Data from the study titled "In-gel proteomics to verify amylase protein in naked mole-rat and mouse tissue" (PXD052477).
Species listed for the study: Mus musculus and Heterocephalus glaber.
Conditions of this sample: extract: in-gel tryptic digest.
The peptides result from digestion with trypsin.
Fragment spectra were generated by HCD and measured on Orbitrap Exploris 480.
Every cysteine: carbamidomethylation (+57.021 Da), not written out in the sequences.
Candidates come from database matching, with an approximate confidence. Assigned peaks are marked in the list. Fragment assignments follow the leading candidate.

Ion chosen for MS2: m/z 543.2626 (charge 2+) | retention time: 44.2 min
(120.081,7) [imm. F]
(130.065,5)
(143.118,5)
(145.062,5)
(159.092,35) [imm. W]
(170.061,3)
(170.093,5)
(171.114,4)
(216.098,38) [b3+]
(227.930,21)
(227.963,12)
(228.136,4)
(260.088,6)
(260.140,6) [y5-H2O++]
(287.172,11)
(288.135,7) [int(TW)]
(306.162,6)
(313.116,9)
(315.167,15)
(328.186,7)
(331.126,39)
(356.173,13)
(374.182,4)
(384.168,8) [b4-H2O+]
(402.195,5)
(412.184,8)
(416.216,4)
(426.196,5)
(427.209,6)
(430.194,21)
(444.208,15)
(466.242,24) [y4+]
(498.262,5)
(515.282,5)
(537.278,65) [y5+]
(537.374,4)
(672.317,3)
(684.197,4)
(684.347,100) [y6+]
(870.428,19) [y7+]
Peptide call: GGTWFASFGR - good
Modifications: none; Molecular formula: C51H68N14O13; Calculated monoisotopic mass: 1084.5090 Da; Precursor error: +1.5 ppm; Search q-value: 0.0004; Protein match: NADH dehydrogenase [ubiquinone] flavoprotein 1, mitochondrial (Ndufv1, G5BTW5); Order not shown by the fragments: G1-T3, S7-R10